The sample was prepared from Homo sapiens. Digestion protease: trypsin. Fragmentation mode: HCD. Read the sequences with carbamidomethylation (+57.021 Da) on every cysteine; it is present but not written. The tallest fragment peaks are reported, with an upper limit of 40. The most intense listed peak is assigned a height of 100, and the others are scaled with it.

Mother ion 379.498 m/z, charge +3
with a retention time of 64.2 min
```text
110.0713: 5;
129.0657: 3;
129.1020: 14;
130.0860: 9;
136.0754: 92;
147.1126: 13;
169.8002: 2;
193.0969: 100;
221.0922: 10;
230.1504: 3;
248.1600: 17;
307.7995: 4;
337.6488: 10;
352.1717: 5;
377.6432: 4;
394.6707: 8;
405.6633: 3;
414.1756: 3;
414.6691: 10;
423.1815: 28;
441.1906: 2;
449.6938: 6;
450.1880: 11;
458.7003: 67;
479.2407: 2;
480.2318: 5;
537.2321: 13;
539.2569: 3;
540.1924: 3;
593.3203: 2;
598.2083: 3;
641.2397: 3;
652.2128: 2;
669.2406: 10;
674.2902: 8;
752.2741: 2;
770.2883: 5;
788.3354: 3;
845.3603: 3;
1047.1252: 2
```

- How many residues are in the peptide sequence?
  10 residues in total.

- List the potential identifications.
  GYAGNHCETK, probability 99%

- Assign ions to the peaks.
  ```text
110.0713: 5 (immonium H);
129.0657: 3 (int AG);
129.1020: 14 (y1-H2O);
130.0860: 9 (y1-NH3);
136.0754: 92 (immonium Y);
147.1126: 13 (y1);
169.8002: 2 (?);
193.0969: 100 (a2);
221.0922: 10 (b2);
230.1504: 3 (y2-H2O);
248.1600: 17 (y2);
307.7995: 4 (?);
337.6488: 10 (y5++);
352.1717: 5 (?);
377.6432: 4 (?);
394.6707: 8 (y6++);
405.6633: 3 (?);
414.1756: 3 (y7-H2O++);
414.6691: 10 (y7-NH3++);
423.1815: 28 (y7++);
441.1906: 2 (?);
449.6938: 6 (y8-H2O++);
450.1880: 11 (y8-NH3++);
458.7003: 67 (y8++);
479.2407: 2 (?);
480.2318: 5 (?);
537.2321: 13 (y4);
539.2569: 3 (?);
540.1924: 3 (?);
593.3203: 2 (?);
598.2083: 3 (?);
641.2397: 3 (?);
652.2128: 2 (?);
669.2406: 10 (?);
674.2902: 8 (y5);
752.2741: 2 (?);
770.2883: 5 (?);
788.3354: 3 (y6);
845.3603: 3 (y7);
1047.1252: 2 (?)
```